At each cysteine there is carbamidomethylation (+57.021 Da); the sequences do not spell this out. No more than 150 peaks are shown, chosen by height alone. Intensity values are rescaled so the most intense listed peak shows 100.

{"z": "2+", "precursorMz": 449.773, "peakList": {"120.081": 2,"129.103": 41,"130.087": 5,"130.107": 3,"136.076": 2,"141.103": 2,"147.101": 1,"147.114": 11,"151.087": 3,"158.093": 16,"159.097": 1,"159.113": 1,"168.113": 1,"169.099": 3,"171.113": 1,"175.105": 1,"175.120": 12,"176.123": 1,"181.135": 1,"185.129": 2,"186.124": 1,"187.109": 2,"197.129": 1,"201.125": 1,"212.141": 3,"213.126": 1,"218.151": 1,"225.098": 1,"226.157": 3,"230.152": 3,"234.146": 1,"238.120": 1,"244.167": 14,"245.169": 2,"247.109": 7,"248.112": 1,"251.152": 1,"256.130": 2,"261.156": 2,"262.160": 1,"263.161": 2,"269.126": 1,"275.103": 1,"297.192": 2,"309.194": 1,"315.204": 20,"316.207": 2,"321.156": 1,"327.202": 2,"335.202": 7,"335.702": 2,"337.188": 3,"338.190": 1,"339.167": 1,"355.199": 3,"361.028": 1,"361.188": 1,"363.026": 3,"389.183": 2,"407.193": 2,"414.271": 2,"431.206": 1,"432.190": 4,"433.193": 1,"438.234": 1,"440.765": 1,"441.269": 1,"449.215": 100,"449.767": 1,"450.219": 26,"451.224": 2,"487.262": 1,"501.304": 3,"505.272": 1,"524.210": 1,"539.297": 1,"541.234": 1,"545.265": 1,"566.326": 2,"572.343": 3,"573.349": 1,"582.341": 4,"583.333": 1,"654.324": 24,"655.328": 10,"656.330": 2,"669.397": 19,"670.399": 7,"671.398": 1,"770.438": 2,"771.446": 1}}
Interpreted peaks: 129.103 -> y1-H2O, 130.087 -> y1-NH3, 130.107 -> y1-H2O iso1, 147.114 -> y1, 201.125 -> y2-NH3, 212.141 -> b2-H2O, 213.126 -> b2-NH3, 218.151 -> y2, 230.152 -> b2, 238.120 -> int PAS-H2O, 251.152 -> y5²⁺, 256.130 -> int PAS, 297.192 -> y3-H2O, 309.194 -> b3-H2O, 315.204 -> y3, 316.207 -> y3 iso1, 327.202 -> b3, 335.202 -> y7²⁺, 335.702 -> y7²⁺ iso1, 355.199 -> int PASV, 414.271 -> y4, 440.765 -> prec-H2O²⁺, 441.269 -> prec-H2O²⁺ iso1, 501.304 -> y5, 566.326 -> b6-H2O, 572.343 -> y6, 573.349 -> y6 iso1, 669.397 -> y7, 670.399 -> y7 iso1, 671.398 -> y7 iso2, 770.438 -> y8, 771.446 -> y8 iso1
Possible sequences:
1. KTPASVPAK (very high, 99%)
Modified residues: none | Chemical formula: C40H71N11O12 | Calculated mass: 897.5284 Da | Backbone bonds with an ion: 8 of 8 | Observed mass: 897.531 Da | Stretches of unproven order: none

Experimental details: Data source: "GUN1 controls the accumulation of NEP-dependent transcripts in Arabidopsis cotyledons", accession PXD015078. Sample: Arabidopsis thaliana. Recorded for this sample: strain: Col-0; genotype: wild type; material: seedlings (cotyledons); treatment: lincomycin; time: 6 days after sowing; extract: soluble protein fraction. For digestion, trypsin was used. What were the spectra measured on? Q Exactive.